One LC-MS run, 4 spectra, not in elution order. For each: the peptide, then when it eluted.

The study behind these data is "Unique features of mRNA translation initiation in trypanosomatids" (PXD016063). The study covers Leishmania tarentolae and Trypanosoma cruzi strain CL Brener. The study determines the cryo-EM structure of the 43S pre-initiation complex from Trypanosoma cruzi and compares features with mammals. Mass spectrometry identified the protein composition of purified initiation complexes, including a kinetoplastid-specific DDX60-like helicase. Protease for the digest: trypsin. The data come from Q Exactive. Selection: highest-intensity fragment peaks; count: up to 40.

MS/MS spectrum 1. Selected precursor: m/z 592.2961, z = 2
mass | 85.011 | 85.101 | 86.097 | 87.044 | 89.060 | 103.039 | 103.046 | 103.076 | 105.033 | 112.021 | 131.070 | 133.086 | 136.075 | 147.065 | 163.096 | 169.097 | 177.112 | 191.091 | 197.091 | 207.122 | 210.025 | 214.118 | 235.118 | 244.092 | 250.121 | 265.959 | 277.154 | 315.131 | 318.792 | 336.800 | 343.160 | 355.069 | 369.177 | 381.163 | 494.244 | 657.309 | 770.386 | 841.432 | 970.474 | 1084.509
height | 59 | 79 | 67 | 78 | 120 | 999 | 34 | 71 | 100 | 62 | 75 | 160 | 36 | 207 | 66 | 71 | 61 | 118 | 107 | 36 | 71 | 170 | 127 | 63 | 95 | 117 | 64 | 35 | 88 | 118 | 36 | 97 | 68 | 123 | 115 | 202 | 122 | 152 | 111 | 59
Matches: {"VNEAIYLMCK": "99%"}
Explained peaks: 250.12 = y2, 381.16 = y3, 494.24 = y4, 657.31 = y5, 770.39 = y6, 841.43 = y7, 970.47 = y8, 1084.51 = y9, 214.12 = b2, 343.16 = b3, 197.09 = b2-NH3, 315.13 = int NEA, 86.10 = Imm-L/I, 136.08 = Imm-Y
Eluted at 105.0 min

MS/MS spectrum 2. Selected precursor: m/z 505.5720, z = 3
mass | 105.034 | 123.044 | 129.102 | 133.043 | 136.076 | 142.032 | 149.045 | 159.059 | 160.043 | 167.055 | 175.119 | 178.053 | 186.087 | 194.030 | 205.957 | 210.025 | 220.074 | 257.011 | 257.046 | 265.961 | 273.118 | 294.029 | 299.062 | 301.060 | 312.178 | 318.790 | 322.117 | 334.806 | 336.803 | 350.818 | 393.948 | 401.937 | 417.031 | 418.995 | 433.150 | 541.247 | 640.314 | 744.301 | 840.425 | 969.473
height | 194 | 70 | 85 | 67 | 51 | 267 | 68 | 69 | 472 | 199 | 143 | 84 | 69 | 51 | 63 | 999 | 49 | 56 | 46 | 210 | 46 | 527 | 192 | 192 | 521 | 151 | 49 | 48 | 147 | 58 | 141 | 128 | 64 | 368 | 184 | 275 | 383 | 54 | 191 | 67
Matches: {"C(+57.02)SGQIESIVNDHR": "99%"}
Explained peaks: 175.12 = y1, 312.18 = y2, 541.25 = y4, 640.31 = y5, 840.43 = y7, 969.47 = y8, 433.15 = b4, 744.30 = b7-H2O, 133.04 = a1, 220.07 = a2, 273.12 = int SGQ
Eluted at 68.6 min

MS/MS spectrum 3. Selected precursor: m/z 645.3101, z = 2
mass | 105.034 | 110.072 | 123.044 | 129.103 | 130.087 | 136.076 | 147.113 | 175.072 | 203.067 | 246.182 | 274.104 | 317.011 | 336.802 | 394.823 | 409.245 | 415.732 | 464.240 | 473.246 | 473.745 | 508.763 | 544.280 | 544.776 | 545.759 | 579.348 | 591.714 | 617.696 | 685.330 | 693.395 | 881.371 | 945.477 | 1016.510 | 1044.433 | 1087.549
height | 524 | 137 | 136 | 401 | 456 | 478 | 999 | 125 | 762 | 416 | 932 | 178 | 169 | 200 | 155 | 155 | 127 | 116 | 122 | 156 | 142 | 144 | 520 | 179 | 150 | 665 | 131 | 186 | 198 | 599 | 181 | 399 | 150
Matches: {"SDAAN(+0.98)HNGLYVK": "98%"}
Explained peaks: 147.11 = y1, 246.18 = y2, 409.25 = y3, 579.35 = y5, 693.40 = y6, 415.73 = y7++, 945.48 = y8, 473.25 = y8++, 1016.51 = y9, 508.76 = y9++, 1087.55 = y10, 544.28 = y10++, 203.07 = b2, 274.10 = b3, 881.37 = b9, 1044.43 = b10, 129.10 = y1-H2O, 130.09 = y1-NH3, 175.07 = a2, 110.07 = Imm-H, 136.08 = Imm-Y, 473.75 = y8++ isotope
Eluted at 40.2 min

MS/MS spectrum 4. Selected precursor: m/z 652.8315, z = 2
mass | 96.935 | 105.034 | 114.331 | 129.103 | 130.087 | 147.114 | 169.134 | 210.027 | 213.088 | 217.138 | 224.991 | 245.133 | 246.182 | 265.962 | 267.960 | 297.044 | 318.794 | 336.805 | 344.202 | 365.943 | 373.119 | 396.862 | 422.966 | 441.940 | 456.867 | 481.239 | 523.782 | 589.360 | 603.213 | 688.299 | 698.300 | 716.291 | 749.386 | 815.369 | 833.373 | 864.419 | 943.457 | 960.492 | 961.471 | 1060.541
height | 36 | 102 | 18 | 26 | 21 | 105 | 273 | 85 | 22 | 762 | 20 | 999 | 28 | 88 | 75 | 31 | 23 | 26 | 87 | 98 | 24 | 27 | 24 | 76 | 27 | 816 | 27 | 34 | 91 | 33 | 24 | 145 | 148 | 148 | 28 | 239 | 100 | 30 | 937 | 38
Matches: {"LMVPN(+0.98)C(+57.02)TEIVK": "99%"}
Explained peaks: 147.11 = y1, 246.18 = y2, 589.36 = y5, 749.39 = y6, 864.42 = y7, 961.47 = y8, 481.24 = y8++, 1060.54 = y9, 245.13 = b2, 344.20 = b3, 129.10 = y1-H2O, 130.09 = y1-NH3, 943.46 = y8-H2O, 698.30 = b6-H2O, 217.14 = a2, 213.09 = int PN(+0.98), 373.12 = int PN(+0.98)C(+57.02), 603.21 = int PN(+0.98)C(+57.02)TE, 716.29 = int PN(+0.98)C(+57.02)TEI
Eluted at 93.5 min